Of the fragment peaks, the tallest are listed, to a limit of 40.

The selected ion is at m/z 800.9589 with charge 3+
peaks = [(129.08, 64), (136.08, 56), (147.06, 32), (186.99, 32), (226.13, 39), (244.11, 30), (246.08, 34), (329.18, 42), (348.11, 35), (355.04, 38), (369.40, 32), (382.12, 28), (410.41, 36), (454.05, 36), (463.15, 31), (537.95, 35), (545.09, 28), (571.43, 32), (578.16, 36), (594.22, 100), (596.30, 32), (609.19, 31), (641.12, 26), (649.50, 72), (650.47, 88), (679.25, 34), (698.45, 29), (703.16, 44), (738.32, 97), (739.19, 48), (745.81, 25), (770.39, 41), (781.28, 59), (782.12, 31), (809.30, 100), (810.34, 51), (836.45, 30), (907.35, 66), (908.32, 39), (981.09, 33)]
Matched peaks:
b8-H3PO4: 809.30
b7-H3PO4: 738.32
y6: 649.50
b8: 907.35
y1-H2O: 129.08
b8-H3PO4 13C: 810.34
b7-H3PO4 13C: 739.19
b3: 329.18
b14-H3PO4(2+): 770.39
b8 13C: 908.32
b9-H3PO4(2+) or b8(2+): 454.05
y5: 578.16
y3: 348.11
y1: 147.06
y4: 463.15
b7: 836.45
y2-NH3: 244.11
b13-H2O(2+): 745.81
Sequence: TARPNS[+79.9663]EAPLS[+79.9663]GS[+79.9663]EDADDSNK (95%)
Modified residues: phosphorylation on S6, phosphorylation on S11 and phosphorylation on S13
Chemical formula: C85H140N27O48P3
Calculated monoisotopic mass: 2399.8557 Da
Intensity explained: 49%
Protein: Eukaryotic translation initiation factor 5B (Eif5b, Q05D44)
Protein positions: 127-147
Species: Mus musculus
Measured neutral mass: 2399.855 Da

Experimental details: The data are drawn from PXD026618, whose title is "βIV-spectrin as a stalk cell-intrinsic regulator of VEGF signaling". The sample comes from Mus musculus. Sample details: material: endothelial cells; extract: phosphopeptide enrichment, TiO2. Measurements were performed with Orbitrap Fusion Lumos as the instrument. Fragments were measured at unit resolution, so match them within 0.5 m/z.